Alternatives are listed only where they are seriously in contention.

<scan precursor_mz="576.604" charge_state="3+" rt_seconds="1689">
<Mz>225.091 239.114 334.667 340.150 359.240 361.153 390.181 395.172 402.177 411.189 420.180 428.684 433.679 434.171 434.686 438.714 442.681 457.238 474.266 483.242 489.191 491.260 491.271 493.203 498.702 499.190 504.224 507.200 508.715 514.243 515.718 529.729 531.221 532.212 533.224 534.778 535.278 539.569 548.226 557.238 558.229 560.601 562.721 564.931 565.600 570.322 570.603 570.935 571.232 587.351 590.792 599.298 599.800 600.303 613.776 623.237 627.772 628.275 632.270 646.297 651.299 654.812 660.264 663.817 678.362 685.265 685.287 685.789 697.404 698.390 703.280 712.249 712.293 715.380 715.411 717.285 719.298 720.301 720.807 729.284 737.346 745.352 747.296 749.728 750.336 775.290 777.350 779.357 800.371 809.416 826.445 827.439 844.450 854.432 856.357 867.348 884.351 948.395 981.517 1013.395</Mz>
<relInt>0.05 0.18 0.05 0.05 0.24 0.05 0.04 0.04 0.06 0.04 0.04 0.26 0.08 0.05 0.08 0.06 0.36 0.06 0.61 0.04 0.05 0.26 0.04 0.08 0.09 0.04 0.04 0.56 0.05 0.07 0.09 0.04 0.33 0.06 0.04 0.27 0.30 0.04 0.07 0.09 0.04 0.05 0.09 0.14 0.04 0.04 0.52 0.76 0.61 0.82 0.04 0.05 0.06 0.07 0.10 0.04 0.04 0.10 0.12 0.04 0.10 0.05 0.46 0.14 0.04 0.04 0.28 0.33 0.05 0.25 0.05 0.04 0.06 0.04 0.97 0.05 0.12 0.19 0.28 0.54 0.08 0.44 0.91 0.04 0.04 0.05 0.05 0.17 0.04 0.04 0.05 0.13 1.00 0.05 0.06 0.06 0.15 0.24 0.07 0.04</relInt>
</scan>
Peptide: no reliable match

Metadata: The analysed material came from Adineta vaga. The sample: material: whole animal soluble protein extract. The peptides result from digestion with trypsin. The mass spectrometer was timsTOF Pro.